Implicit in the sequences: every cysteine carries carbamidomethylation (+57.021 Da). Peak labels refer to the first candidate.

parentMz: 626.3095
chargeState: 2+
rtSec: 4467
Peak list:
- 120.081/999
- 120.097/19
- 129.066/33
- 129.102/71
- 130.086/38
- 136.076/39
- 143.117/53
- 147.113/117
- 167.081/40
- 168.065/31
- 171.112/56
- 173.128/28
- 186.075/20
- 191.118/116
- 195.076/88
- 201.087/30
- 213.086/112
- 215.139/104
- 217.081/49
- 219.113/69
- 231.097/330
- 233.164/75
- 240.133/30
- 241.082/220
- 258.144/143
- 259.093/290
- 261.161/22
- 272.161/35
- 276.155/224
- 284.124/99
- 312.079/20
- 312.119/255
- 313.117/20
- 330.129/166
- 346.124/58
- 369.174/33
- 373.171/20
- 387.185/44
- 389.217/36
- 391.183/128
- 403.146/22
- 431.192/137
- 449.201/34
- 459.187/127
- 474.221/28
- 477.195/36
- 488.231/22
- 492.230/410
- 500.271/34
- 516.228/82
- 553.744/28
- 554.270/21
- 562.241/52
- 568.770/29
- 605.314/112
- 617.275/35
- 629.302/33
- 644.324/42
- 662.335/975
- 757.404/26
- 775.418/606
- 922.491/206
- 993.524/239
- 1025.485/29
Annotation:
y1	147.113
y2	276.155
y3	391.183
y4	492.230
y5	605.314
y6	662.335
y7	775.418
y8	922.491
y9	993.524
b2	259.093
b3	330.129
b4	477.195
y1-H2O	129.102
y1-NH3	130.086
y2-H2O	258.144
y3-H2O	373.171
y4-H2O	474.221
y6-H2O	644.324
y7-H2O	757.404
b2-H2O	241.082
b3-H2O	312.119
b4-H2O	459.187
a2	231.097
a4	449.201
int LG-CO	143.117
int LG	171.112
int AF-CO	191.118
int EA	201.087
int IT	215.139
int TD	217.081
int AF	219.113
int FL-CO	233.164
int FL	261.161
int GIT	272.161
int TDE	346.124
int GITD	387.185
int AFLG	389.217
imm(F)	120.081
Interpretation: EEAFLGITDEK
Reliability: high
Mods: none; Calculated monoisotopic mass: 1250.6030 Da; Precursor error: +1.1 ppm; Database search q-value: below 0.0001; Measured neutral mass: 1250.604 Da; Order not shown by the fragments: none

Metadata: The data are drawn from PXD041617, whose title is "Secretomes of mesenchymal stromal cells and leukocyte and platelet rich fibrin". Organism(s): Homo sapiens. The sample: material: L-PRF conditioned medium; extract: conditioned medium, 3 kDa ultrafiltration. Proteins were subjected to digestion with trypsin. Note that the data were acquired on LTQ Orbitrap Elite with HCD fragmentation.